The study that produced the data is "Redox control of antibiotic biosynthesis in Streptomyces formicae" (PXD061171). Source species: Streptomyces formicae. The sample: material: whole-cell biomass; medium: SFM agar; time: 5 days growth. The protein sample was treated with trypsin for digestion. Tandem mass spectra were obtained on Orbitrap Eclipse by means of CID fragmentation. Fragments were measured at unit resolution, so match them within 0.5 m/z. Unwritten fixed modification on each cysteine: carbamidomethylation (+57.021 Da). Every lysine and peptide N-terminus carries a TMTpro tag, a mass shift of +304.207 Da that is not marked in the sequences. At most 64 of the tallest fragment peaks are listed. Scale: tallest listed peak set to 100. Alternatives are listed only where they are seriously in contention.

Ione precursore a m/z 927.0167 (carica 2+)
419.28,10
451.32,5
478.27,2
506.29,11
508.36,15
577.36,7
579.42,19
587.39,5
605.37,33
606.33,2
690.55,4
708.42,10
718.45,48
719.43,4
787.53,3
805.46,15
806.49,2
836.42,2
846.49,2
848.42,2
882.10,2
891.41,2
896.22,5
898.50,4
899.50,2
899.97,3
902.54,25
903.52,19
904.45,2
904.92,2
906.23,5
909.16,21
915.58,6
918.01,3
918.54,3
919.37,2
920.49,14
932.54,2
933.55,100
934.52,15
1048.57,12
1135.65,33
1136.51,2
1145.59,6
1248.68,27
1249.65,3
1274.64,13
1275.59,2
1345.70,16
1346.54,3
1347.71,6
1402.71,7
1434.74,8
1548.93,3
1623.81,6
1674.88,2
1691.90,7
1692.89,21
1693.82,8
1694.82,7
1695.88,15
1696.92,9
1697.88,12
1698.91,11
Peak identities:
419.28	b1
451.32	y1
478.27	a2
506.29	b2
508.36	y2
577.36	a3
579.42	y3
587.39	b3-H2O
605.37	b3
606.33	b3 isotope
708.42	y4
718.45	b4
719.43	b4 isotope
787.53	b5-H2O
805.46	b5
806.49	b5 isotope
836.42	y5
902.54	b6-H2O
915.58	y6-H2O
918.01	precursor-H2O++
920.49	b6
933.55	y6
934.52	y6 isotope
1048.57	y7
1135.65	y8
1136.51	y8 isotope
1145.59	b8
1248.68	y9
1249.65	y9 isotope
1274.64	b9
1275.59	b9 isotope
1345.70	b10
1346.54	b10 isotope
1347.71	y10
1402.71	b11
1434.74	y11
Hits: {"NSVISDPQEAGK": "99%"}
Mods: only the fixed ones
Formula: C67[13C]14H135N17[15N]4O27
Mass error: +0.1 ppm
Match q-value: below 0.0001
Protein's organism: Streptomyces formicae
Neutral mass: 1852.019 Da